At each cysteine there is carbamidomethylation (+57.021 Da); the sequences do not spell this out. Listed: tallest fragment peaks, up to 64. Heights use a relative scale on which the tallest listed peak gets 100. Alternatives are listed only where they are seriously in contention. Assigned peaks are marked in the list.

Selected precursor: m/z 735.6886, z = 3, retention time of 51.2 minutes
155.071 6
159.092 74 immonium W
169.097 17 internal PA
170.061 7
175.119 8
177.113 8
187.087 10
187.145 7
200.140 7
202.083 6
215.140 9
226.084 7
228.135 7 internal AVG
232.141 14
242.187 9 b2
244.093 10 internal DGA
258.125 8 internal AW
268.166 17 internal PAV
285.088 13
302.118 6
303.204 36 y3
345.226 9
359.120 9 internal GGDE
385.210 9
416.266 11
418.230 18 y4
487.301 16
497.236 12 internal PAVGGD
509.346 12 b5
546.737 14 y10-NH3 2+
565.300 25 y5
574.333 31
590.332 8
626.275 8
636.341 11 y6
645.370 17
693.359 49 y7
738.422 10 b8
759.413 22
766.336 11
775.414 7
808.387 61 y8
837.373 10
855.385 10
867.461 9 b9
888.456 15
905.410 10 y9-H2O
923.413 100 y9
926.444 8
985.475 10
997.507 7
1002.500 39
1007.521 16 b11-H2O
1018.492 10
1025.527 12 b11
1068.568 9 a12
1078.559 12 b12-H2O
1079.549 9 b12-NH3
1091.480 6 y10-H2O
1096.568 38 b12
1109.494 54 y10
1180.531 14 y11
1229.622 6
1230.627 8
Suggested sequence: KLPAVGGDEGTAWDDGAFDGVK
ID confidence: 99%
Chemical formula: C97H145N25O34; Mass error: +2.4 ppm; Cleavages seen: 13 of 21

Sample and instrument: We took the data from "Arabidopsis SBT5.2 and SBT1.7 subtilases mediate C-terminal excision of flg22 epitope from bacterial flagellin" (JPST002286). Apoplastic fluid or o-chlorophenol-extracted culture medium proteins (or gel pieces) reduced with TCEP, alkylated, Lys-C/trypsin digested, C18 desalted; flagellin digests extracted without trypsin. Nano-LC C18, Q Exactive DDA, HCD top10. Sample details: organism: Arabidopsis thaliana; strain: Columbia; material: submerged culture medium; genotype: wild type; medium: B5 liquid medium with 1% sucrose; extract: Lys-C/trypsin digest. Digestion protease: trypsin. Fragmentation was carried out by HCD, with Q Exactive as the instrument.